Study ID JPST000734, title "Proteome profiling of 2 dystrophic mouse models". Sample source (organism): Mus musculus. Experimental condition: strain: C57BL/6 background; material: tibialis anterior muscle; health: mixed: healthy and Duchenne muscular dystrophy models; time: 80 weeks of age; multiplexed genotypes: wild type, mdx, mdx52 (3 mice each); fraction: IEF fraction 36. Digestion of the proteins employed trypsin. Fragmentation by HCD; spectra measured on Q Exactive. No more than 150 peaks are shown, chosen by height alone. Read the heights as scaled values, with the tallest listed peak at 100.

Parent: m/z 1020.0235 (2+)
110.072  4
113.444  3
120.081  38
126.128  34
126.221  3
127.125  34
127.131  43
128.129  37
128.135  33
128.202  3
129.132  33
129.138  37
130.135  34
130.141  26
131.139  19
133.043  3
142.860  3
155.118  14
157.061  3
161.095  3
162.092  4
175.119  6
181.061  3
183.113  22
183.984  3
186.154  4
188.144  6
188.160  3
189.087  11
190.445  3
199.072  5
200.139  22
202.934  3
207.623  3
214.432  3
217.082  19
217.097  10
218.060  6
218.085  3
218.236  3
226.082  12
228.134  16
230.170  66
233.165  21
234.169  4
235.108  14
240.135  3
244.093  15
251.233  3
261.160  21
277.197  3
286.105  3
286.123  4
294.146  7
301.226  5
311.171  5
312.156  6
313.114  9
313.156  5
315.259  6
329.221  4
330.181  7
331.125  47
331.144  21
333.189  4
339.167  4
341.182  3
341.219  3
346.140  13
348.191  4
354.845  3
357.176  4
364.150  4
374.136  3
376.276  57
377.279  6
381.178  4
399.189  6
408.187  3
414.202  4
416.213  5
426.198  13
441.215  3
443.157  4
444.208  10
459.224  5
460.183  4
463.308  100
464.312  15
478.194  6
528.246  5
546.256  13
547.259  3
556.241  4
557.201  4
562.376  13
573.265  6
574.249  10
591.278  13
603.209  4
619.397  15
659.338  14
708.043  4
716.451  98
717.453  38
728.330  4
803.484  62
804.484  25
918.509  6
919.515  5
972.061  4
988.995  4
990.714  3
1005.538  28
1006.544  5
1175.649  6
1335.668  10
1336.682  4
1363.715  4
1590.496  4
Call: IFSENIC(cam)GLSDSPGVSK(tmt) [99%]
Modifications: carbamidomethylation on C7 and a TMT 6/10/11-plex tag on K17
Elemental formula: C85[13C]4H144N21[15N]O30S
Intensity explained: 83%
Bonds covered: 13 of 16
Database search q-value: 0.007
Source protein: Myosin-binding protein C, fast-type (Mybpc2, Q5XKE0)
Protein positions: 1001-1017
Species: Mus musculus
Neutral mass: 2038.032 Da
Peak labels:
imm(F): 120.081
tag reporter: 126.128
tag reporter: 127.125
tag reporter: 127.131
tag reporter: 128.129
tag reporter: 128.135
tag reporter: 129.132
tag reporter: 129.138
tag reporter: 130.135
tag reporter: 130.141
tag reporter: 131.139
imm(C(cam)): 133.043
internal SE-CO: 189.087
internal SE-H2O: 199.072
internal NI-CO: 200.139
internal SE: 217.082
internal FS-H2O: 217.097
internal C(cam)G: 218.060
internal SE+i: 218.085
internal EN-H2O: 226.082
internal NI: 228.134
tag ion: 230.170
a2: 233.165
a2+i: 234.169
internal FS: 235.108
internal EN: 244.093
b2: 261.160
internal SEN-H2O: 313.114
b3-H2O: 330.181
internal SEN: 331.125
internal IC(cam)G: 331.144
internal ENI-H2O: 339.167
internal SPGV: 341.182
internal FSE-H2O: 346.140
b3: 348.191
internal ENI: 357.176
internal FSE: 364.150
y1: 376.276
y1+i: 377.279
internal SENI: 444.208
b4-H2O: 459.224
y2: 463.308
y2+i: 464.312
internal FSEN: 478.194
y3: 562.376
b5-H2O: 573.265
b5-NH3: 574.249
b5: 591.278
y4: 619.397
y11-H2O²⁺: 659.338
y5: 716.451
y5+i: 717.453
y6: 803.484
y6+i: 804.484
y7: 918.509
y7+i: 919.515
y8: 1005.538
y8+i: 1006.544
y10: 1175.649
y11: 1335.668
y11+i: 1336.682